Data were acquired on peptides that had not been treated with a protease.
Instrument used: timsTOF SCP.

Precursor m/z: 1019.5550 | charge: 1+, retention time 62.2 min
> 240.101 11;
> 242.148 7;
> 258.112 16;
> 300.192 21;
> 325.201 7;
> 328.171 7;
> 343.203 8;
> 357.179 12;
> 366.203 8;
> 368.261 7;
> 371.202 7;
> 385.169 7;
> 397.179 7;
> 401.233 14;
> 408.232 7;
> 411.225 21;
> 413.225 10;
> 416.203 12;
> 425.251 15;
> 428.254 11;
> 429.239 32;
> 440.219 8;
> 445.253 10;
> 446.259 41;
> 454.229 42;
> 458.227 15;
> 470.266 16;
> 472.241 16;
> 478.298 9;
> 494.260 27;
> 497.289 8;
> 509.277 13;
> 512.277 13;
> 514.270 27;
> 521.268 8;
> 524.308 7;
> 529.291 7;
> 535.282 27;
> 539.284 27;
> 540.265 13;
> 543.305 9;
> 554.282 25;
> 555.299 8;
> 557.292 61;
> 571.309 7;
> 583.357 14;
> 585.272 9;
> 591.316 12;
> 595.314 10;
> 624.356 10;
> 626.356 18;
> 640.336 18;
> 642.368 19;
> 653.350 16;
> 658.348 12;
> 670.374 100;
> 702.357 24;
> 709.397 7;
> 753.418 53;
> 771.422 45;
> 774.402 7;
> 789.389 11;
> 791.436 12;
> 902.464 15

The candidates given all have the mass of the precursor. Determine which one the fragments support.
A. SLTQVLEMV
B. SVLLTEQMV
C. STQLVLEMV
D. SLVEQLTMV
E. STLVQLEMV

Select D (SLVEQLTMV). Counting the matched b and y ions gives 4 for A, 3 for B, 4 for C, 7 for D and 5 for E.

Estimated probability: 99%
Matched peaks: [(591.316, "y5"), (300.192, "b3"), (429.239, "b4"), (557.292, "b5"), (670.374, "b6"), (771.422, "b7"), (902.464, "b8"), (445.253, "y4-H2O"), (411.225, "b4-H2O"), (539.284, "b5-H2O"), (540.265, "b5-NH3"), (653.350, "b6-NH3"), (753.418, "b7-H2O"), (401.233, "a4"), (529.291, "a5"), (240.101, "internal EQ-H2O"), (242.148, "internal QL"), (258.112, "internal EQ"), (343.203, "internal QLT"), (357.179, "internal VEQ"), (470.266, "internal LVEQ"), (472.241, "internal EQLT")]